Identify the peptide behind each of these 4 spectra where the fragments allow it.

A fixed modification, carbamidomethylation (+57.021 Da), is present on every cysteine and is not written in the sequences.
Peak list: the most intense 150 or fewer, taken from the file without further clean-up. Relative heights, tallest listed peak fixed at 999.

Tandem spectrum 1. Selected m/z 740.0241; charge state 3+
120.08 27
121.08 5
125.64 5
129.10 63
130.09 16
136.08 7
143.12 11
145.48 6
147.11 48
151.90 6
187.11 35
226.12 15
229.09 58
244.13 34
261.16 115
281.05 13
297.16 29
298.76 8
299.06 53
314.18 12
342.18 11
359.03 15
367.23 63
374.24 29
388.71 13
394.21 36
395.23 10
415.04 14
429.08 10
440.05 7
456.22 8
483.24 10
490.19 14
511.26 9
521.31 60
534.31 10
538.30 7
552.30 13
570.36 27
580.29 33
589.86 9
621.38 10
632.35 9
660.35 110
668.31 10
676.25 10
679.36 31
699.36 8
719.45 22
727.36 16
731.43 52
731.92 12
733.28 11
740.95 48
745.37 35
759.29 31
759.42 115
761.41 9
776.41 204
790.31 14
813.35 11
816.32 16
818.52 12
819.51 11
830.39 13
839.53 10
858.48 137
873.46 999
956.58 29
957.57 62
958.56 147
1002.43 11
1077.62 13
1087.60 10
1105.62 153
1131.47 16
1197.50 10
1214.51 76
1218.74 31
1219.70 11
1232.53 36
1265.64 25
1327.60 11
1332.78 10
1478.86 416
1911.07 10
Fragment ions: y1 147.11; y5 679.36; y6 776.41; y6^2 388.71; y7 873.46; y9 1087.60; b3 229.09; b4 342.18; b6 456.22; b10 830.39; b12 1002.43; b13 1131.47; b14 1232.53; y1-18 129.10; y1-17 130.09; b10-17 813.35; b14-18 1214.51; b15-18 1327.60; a4 314.18; internal PAQ 297.16; internal PPAQ 394.21; internal PAQW 483.24; internal PGGYN(deam) 490.19; internal PPAQW 580.29; immonium F 120.08; immonium Y 136.08; immonium F iso1 121.08
Peptide: GGNLGGPGGYN(deam)GETLPPAQWFK (confidence 80%)
Neutral mass: 2217.050 Da

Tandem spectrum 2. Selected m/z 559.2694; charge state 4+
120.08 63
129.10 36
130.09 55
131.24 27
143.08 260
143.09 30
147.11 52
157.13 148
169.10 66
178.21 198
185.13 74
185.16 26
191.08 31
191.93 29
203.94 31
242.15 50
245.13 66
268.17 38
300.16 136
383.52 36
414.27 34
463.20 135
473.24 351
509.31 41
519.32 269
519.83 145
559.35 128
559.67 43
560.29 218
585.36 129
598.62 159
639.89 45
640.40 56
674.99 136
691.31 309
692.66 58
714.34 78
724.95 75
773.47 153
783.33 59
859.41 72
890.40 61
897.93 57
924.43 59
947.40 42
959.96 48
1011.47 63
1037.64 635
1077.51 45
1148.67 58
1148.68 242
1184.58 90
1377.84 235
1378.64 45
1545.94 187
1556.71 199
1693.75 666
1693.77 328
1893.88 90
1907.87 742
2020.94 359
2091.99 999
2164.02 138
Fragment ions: y1 147.11; y12^2 714.34; y13 1556.71; y14 1693.77; y16 1907.87; y17 2020.94; y18 2091.99; b2 143.08; y1-18 129.10; y1-17 130.09; internal GPL 268.17; internal ALD 300.16; immonium F 120.08
Peptide: AAALDVHENEPFNVFQGPLK plus a calcium ion in place of two protons (+37.947 Da), site not determined (confidence 40%)
Neutral mass: 2233.048 Da

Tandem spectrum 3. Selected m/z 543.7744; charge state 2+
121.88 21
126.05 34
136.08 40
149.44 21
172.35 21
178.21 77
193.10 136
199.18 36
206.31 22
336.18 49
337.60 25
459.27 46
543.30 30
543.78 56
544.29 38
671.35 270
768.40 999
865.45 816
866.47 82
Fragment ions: y5 459.27; y7 671.35; y7^2 336.18; y8 768.40; y9 865.45; a2 193.10; immonium Y 136.08; y9 iso1 866.47
Peptide: GYPPPDVGAGR picked at isotope +1 (confidence 90%)
Neutral mass: 1085.534 Da (M+1 peak)

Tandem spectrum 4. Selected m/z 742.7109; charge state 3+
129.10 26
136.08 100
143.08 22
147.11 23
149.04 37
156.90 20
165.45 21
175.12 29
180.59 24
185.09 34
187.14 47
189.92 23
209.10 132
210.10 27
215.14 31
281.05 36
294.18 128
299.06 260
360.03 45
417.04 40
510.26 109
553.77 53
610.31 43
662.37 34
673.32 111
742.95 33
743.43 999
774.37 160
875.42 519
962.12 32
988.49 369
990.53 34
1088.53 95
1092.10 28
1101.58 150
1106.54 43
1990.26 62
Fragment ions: y1 147.11; y2 294.18; y4 510.26; y5 673.32; y6 774.37; y7 875.42; y8 988.49; y9 1101.58; b2 209.10; b6 662.37; y1-18 129.10; b10-18 1106.54; b10-18^2 553.77; b11-18^2 610.31; internal TL-28 187.14; internal TL 215.14; immonium Y 136.08
Peptide: AHKDPLMETTLLTTYTDFK picked at isotope +1 (confidence 99%)
Neutral mass: 2225.111 Da (M+1 peak)

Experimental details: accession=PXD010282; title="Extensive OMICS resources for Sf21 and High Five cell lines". The study's record names Spodoptera frugiperda and Trichoplusia ni. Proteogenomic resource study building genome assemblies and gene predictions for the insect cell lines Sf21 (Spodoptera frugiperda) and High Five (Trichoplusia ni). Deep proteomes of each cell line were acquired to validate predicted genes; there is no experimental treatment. Protein cleavage by trypsin. Processing: isotope clusters collapsed and converted to charge 1; other peaks left as measured.